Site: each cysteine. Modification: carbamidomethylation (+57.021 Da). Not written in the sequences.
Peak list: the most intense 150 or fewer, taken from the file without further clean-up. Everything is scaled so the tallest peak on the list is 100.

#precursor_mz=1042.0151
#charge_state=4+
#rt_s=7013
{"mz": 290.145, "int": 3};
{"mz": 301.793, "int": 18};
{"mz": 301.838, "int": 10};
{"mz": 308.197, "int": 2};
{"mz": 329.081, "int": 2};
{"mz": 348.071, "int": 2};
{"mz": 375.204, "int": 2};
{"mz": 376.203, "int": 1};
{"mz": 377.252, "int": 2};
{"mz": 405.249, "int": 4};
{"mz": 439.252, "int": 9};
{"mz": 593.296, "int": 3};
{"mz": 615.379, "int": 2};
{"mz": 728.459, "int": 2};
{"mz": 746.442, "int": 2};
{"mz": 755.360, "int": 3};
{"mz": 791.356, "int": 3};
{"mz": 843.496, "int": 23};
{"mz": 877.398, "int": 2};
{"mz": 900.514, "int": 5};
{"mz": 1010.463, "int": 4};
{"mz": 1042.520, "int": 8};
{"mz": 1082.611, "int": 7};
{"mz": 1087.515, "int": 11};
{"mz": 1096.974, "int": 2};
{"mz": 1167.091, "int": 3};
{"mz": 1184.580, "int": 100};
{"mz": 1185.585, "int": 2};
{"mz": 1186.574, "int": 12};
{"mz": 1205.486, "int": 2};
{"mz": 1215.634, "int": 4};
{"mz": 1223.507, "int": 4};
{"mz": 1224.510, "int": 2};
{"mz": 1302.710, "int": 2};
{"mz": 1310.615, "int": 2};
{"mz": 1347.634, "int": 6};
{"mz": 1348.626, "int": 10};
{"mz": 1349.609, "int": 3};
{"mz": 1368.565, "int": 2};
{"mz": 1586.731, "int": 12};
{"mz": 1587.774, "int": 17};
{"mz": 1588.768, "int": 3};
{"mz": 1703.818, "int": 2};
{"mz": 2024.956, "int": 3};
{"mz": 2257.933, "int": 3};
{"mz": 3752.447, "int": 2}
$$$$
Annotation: 290.145 y(2) | 877.398 y(7) | 1087.515 y(9) | 1184.580 y(10) | 1347.634 y(11) | 1586.731 y(14) | 791.356 b(7) | 1223.507 b(11) | 308.197 internal PPL | 405.249 internal PPPL | 439.252 internal PILD | 615.379 internal PPPLPI | 1185.585 y(10) isotope | 1224.510 b(11) isotope | 1348.626 y(11) isotope
Putative peptide: QM(+15.99)ATETLGDM(+15.99)ISGIGAAGPPPLPILDPAAYPPLSLEEEDR, probability 0.60
Observed mass: 4164.031 Da

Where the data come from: Sample source (organism): Sordaria macrospora. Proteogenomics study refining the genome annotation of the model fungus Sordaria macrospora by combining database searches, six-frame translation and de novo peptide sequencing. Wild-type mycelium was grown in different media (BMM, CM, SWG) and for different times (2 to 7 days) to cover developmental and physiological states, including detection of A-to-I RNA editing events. Conditions of this sample: strain: R19027 (wild type); genotype: wild type; genome: PRJNA391581; material: mycelium; time: 7 days; medium: BMM liquid medium; method: trypsin digestion, pH 8. Digested with trypsin.